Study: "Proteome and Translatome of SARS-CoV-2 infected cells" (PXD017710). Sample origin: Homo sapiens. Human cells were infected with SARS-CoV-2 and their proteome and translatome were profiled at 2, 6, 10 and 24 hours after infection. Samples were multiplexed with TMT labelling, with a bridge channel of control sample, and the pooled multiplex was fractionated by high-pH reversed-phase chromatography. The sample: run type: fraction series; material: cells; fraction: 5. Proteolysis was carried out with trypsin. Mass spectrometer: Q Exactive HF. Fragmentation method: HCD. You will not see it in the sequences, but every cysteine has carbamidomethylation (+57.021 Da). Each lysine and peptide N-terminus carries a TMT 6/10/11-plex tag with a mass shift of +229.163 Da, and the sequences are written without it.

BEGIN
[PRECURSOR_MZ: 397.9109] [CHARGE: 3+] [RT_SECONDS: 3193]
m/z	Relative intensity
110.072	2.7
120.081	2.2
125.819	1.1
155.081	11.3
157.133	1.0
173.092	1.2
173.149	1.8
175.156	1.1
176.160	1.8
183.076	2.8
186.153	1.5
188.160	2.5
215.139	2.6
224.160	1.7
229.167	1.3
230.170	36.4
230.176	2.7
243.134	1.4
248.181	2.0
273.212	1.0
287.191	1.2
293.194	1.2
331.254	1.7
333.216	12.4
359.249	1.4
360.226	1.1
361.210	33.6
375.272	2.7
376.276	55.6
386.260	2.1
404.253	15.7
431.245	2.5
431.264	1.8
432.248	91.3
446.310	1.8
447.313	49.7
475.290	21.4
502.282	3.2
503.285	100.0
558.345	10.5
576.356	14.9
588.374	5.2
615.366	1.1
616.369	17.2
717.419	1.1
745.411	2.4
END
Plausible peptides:
#1 MAALEAK - confident
Mass error: +0.8 ppm
Intensity explained: 89%
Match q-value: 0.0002
Protein's organism: Homo sapiens
Measured neutral mass: 1190.711 Da
Assigned peaks:
- b3, 503.285
- b2, 432.248
- y1, 376.276
- y2, 447.313
- intact tag, 230.170
- b1, 361.210
- a3, 475.290
- b4, 616.369
- a2, 404.253
- y3, 576.356
- a1, 333.216
- y3-18, 558.345
- a4, 588.374
- int. LE-28, 215.139
- b5, 745.411
- y2(2+), 224.160
- y1-17, 359.249
- int. LE, 243.134
- a5, 717.419